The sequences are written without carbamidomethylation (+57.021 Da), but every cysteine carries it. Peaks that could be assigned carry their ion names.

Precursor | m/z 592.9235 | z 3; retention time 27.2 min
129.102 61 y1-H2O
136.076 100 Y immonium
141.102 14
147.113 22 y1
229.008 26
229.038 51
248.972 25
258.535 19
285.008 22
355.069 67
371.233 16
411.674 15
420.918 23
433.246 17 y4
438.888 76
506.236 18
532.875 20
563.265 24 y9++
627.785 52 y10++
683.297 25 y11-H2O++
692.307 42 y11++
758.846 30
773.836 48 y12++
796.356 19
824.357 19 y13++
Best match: ETYEEDREYESQAK
Estimated confidence: very strong, 99%
Could also be: none
PTMs: none
Monoisotopic mass: 1775.7486 Da
Error: +0.0 ppm
Matched intensity: 48%
Bond coverage: 7 of 13
Protein: Heterogeneous nuclear ribonucleoprotein L-like (HNRNPLL, Q8WVV9)
Location: 10-23
Organism: Homo sapiens
Measured neutral mass: 1775.749 Da

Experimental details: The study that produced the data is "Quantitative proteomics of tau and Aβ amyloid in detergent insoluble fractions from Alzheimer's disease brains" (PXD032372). The sample under study is from Homo sapiens. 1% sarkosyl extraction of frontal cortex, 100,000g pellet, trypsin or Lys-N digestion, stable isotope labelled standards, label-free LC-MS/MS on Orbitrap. Experimental condition: material: frontal cortex; clinical group: Alzheimer's disease. The protease here was trypsin. The instrument in this experiment was Orbitrap Eclipse; ions were fragmented by HCD.